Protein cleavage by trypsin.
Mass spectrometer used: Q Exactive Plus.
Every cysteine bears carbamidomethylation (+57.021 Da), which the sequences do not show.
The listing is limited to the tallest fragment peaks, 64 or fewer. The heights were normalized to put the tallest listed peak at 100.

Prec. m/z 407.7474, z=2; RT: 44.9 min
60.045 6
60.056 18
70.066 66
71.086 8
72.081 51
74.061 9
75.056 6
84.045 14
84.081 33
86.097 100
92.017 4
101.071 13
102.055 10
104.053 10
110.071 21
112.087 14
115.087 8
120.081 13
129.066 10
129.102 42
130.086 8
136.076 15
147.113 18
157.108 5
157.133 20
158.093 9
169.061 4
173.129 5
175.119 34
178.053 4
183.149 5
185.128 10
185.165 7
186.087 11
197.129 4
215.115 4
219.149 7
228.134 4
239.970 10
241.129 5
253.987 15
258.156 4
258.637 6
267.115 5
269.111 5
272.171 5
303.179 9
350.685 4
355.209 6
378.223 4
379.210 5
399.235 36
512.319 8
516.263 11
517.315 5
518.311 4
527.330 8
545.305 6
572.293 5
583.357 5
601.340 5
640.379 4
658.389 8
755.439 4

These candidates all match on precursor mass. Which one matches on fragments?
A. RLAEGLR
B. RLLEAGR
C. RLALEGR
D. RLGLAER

B

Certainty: almost certain
Annotated peaks: 84.045 [immonium E-H2O]; 86.097 [immonium L/I]; 102.055 [immonium E]; 112.087 [immonium R-NH3]; 157.108 [y1-H2O]; 158.093 [y1-NH3]; 175.119 [y1]; 215.115 [y2-NH3]; 303.179 [y3]; 399.235 [prec-NH3++]; 512.319 [b4]; 545.305 [y5]; 583.357 [b5]; 640.379 [b6]; 658.389 [y6]